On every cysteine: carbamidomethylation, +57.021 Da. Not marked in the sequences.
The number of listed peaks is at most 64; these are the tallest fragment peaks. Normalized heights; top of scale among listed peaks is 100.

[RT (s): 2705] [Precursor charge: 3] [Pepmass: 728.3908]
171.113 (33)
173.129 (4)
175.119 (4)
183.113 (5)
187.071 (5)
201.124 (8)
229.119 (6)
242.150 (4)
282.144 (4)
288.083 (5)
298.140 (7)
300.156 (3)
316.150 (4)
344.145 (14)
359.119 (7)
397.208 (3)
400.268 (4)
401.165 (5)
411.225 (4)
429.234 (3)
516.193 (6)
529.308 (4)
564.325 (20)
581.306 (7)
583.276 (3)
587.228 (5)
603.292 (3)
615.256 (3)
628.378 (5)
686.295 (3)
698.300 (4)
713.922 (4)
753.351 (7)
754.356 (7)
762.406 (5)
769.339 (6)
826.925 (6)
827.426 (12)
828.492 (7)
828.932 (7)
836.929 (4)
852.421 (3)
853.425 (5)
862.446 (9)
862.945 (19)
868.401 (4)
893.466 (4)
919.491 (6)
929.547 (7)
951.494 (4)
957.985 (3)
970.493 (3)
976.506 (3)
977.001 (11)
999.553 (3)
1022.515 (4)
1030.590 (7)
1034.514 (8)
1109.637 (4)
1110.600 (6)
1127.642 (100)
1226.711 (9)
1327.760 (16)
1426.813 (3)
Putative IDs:
- AVADGDLDVTVPTTVTVERPK	high, 99%
Modifications: none
Monoisotopic mass: 2182.1481 Da
Mass error: +1.1 ppm
Share of listed intensity explained: 61%
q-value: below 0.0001
From protein: Arginine--tRNA ligase (argS, Q0RD93)
Location: 17-37
Protein's organism: Frankia alni
Order not shown by the fragments: A1-V2, D4-D8, V15-T16, P20-K21
What each peak is: b2 at 171.113, int(VT-CO) at 173.129, int(VT-H2O) at 183.113, int(AD) at 187.071, int(VT) at 201.124, int(DL) at 229.119, b3 at 242.150, int(PTT-H2O) at 282.144, int(DGD) at 288.083, int(DVT-H2O) at 298.140, int(PTT) at 300.156, int(DVT) at 316.150, int(DLD) at 344.145, int(ADGD) at 359.119, y3 at 400.268, int(DGDL) at 401.165, int(LDVT) at 429.234, y4 at 529.308, y10++ at 564.325, y5 at 628.378, y13++ at 713.922, y7 at 828.492, y8 at 929.547, b19++ at 970.493, y9 at 1030.590, y10-H2O at 1109.637, y10 at 1127.642, y11 at 1226.711, y12 at 1327.760

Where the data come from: The biological material was derived from Frankia alni ACN14a. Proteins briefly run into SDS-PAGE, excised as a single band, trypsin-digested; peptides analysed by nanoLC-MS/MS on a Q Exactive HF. Recorded for this sample: strain: ACN14a. Enzyme: trypsin.